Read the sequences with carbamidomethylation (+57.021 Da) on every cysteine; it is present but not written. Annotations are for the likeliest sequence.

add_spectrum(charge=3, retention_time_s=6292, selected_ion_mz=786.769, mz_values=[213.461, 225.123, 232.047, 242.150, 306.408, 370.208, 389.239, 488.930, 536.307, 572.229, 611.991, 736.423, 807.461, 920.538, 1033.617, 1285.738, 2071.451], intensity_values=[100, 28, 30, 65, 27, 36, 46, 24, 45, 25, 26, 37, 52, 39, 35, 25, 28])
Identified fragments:
225.123 → b2-NH3
242.150 → b2
370.208 → b3
389.239 → y3
536.307 → y4
736.423 → y5
807.461 → y6
920.538 → y7
Candidates: {"LQQLEDKLNNELLAK[+72.0211]FLEK": "possible, 40%"}

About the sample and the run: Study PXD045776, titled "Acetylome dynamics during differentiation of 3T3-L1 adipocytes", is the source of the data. The biological source of the sample is Mus musculus. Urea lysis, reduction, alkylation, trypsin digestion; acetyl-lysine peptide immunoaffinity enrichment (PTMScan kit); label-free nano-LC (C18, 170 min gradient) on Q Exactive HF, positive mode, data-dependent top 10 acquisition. Digest: trypsin. Run on Q Exactive HF.